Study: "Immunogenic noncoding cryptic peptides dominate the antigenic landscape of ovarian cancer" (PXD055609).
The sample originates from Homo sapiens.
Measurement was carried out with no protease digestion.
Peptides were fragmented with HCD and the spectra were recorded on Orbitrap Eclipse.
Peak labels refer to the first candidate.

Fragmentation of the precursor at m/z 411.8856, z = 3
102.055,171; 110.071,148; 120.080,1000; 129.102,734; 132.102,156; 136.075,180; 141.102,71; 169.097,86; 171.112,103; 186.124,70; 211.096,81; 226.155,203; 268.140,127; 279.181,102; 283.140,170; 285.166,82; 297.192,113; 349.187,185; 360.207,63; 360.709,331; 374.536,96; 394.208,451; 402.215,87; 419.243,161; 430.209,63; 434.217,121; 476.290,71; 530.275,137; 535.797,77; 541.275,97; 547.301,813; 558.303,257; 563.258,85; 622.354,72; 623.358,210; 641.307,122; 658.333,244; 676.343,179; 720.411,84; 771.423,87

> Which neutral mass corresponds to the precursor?
1232.635 Da, calculated as (m/z − 1.00728) × 3.

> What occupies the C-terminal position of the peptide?
Leucine or isoleucine (L/I).

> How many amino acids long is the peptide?
10 residues long.

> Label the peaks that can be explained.
132.102: y1 +L | 419.243: y3 +RM | 547.301: y4 +Q | 676.343: y5 +E | 226.155: b2 +KP | 297.192: b3 +A | 558.303: b5 +NF | 402.215: y3-NH3 | 530.275: y4-NH3 | 658.333: y5-H2O | 279.181: b3-H2O | 394.208: b4-NH3 | 541.275: b5-NH3 | 141.102: internal-PA-CO | 169.097: internal-PA | 283.140: internal-PAN | 285.166: internal-QR | 430.209: internal-PANF | 102.055: E immonium | 120.080: F immonium

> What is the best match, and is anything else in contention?
KPANFEQRML
Certainty: 0.99

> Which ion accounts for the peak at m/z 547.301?
The ion observed at m/z 547.301 is y4. It represents the last 4 residues (QRML), charge 1+.

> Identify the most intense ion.
The peak at m/z 120.080 comes from F immonium, that is, the immonium ion of phenylalanine.

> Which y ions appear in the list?
y1, y3, y4 and y5.